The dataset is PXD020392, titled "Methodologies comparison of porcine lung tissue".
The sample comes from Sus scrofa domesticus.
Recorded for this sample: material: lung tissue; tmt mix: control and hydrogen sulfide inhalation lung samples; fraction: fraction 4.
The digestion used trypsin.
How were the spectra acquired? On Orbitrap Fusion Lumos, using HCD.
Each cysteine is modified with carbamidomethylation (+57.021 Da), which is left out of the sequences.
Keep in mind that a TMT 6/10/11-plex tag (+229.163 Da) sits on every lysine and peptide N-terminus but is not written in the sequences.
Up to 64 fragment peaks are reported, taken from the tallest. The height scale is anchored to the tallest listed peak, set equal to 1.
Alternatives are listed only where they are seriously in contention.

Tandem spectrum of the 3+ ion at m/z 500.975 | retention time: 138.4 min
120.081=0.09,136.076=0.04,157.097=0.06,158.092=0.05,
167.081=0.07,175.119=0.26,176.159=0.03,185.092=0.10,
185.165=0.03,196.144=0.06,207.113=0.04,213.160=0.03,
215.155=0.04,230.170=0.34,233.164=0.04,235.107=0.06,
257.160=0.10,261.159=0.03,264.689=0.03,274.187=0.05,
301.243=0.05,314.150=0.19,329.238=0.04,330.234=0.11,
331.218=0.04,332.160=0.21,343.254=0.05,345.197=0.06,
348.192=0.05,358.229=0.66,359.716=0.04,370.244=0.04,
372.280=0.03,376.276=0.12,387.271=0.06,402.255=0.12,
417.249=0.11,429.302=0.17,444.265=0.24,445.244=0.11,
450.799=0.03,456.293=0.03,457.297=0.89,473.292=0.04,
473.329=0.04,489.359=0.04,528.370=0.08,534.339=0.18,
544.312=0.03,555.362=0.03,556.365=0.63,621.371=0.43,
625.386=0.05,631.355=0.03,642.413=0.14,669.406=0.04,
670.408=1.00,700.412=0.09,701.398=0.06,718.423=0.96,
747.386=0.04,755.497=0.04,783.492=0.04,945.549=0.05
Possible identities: {"QVVNIPSFIVR": "99%"}
Molecular formula: C67[13C]4H118N17[15N]O17
Intensity explained: 84%
Cleavages seen: 10 of 10
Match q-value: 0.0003
Taxon: Sus scrofa
Measured neutral mass: 1499.903 Da
Residues whose order the peaks leave open: none
Fragment ions: {"y1": 175.119, "y2": 274.187, "y3": 387.271, "y4": 534.339, "y5": 621.371, "y6": 718.423, "y6 2+": 359.716, "y8": 945.549, "b1": 358.229, "b2": 457.297, "b3": 556.365, "b4": 670.408, "b5": 783.492, "y1-NH3": 158.092, "y2-NH3": 257.160, "y3-NH3": 370.244, "y6-H2O": 700.412, "y6-NH3": 701.398, "a1": 330.234, "a2": 429.302, "a3": 528.370, "a4": 642.413, "a5": 755.497, "internal PS-CO": 157.097, "internal PS-H2O": 167.081, "internal PS": 185.092, "internal IV-CO": 185.165, "internal SF-CO": 207.113, "internal IV": 213.160, "internal FI-CO": 233.164, "internal SF": 235.107, "internal FI": 261.159, "internal PSF-H2O": 314.150, "internal PSF": 332.160, "internal SFI": 348.192, "internal IPSF": 445.244, "internal PSFIV": 544.312, "imm(F)": 120.081, "tag ion": 230.170}